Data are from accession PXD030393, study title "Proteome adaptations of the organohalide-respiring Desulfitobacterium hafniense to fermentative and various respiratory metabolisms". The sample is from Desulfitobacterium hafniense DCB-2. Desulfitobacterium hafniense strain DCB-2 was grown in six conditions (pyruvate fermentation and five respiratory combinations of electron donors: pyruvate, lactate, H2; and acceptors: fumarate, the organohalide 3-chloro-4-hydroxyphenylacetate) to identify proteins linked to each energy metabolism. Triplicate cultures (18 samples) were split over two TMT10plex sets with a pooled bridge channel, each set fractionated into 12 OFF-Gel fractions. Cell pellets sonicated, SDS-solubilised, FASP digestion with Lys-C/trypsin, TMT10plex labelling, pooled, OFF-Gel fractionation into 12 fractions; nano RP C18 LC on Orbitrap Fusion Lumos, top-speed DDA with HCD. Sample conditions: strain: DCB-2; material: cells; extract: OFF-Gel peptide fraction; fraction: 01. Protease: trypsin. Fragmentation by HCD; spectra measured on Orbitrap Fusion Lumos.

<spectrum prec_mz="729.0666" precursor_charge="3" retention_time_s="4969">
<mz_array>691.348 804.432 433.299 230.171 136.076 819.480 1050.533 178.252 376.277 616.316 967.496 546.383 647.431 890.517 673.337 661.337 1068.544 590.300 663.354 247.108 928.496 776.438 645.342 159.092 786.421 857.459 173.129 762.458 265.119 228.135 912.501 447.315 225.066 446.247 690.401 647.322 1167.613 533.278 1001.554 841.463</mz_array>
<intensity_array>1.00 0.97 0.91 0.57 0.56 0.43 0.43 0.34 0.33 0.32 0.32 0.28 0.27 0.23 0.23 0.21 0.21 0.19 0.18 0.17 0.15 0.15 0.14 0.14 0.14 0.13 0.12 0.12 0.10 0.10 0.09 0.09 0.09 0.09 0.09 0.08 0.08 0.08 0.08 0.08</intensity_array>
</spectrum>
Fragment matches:
| m/z | ion |
|---|---|
| 691.35 | b5+ |
| 804.43 | b6+ |
| 433.30 | y2+ |
| 230.17 | tag ion |
| 136.08 | imm(Y) |
| 819.48 | y6+ |
| 1050.53 | b8-H2O+ |
| 376.28 | y1+ |
| 967.50 | b7+ |
| 546.38 | y3+ |
| 647.43 | y4+ |
| 890.52 | y7+ |
| 673.34 | b5-H2O+ |
| 1068.54 | b8+ |
| 590.30 | b4+ |
| 663.35 | a5+ |
| 247.11 | int(YT-H2O) |
| 776.44 | a6+ |
| 786.42 | b6-H2O+ |
| 762.46 | y5+ |
| 265.12 | int(YT) |
| 228.14 | int(VQ) |
| 446.25 | b2+ |
| 1167.61 | b9+ |
| 533.28 | b3+ |
| 1001.55 | y8-NH3+ |
Rank 1: [+229.1629]-SESGTIYTVQAGDTLGK[+229.1629], probability 0.99
Modified residues: a TMT 6/10/11-plex tag on the N-terminus and a TMT 6/10/11-plex tag on K17 | Monoisotopic mass: 2184.1680 Da | Mass error: +4.6 ppm | Cleavages seen: 15 of 16 | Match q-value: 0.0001 | Protein: Peptidoglycan-binding LysM (Dhaf_2152, B8FS48) | Protein positions: 279-295 | Organism: Desulfitobacterium hafniense | Measured neutral mass: 2184.178 Da